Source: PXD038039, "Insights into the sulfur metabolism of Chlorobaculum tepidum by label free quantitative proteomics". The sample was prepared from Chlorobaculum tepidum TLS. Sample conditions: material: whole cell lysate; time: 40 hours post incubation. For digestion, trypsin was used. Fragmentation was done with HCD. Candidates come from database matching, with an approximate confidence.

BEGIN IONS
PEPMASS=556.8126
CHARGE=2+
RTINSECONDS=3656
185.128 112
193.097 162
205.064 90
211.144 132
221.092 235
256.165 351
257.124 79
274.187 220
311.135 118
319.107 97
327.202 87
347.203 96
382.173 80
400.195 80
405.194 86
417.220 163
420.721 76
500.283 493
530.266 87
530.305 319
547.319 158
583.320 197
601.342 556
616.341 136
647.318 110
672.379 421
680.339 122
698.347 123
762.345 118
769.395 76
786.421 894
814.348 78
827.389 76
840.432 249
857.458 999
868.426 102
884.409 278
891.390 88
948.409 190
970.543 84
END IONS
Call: AAIANAALNQR (firm)
PTMs: none
Intensity explained: 58%
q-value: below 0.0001
From protein: Magnesium-chelatase 67 kDa subunit (bchD, Q93SW0)
Location: 242-252
Organism: Chlorobaculum tepidum
Residues the ladder does not order: N9-R11
Assigned peaks: 857.458: y8, 786.421: y7, 601.342: y5, 672.379: y6, 256.165: b3, 530.305: y4, 840.432: y8-NH3, 583.320: b7, 417.220: y3, 185.128: int(AI), 327.202: b4, 970.543: y9, 400.195: y3-NH3, 257.124: int(ANA), 769.395: y7-NH3, 420.721: y8-NH3^2
Likely interfering peptide: YGEDM(ox)PEVR [z=2] - 221.092: b2, 274.187: y2, 500.283: y4, 647.318: y5, 762.345: y6, 891.390: y7, 948.409: y8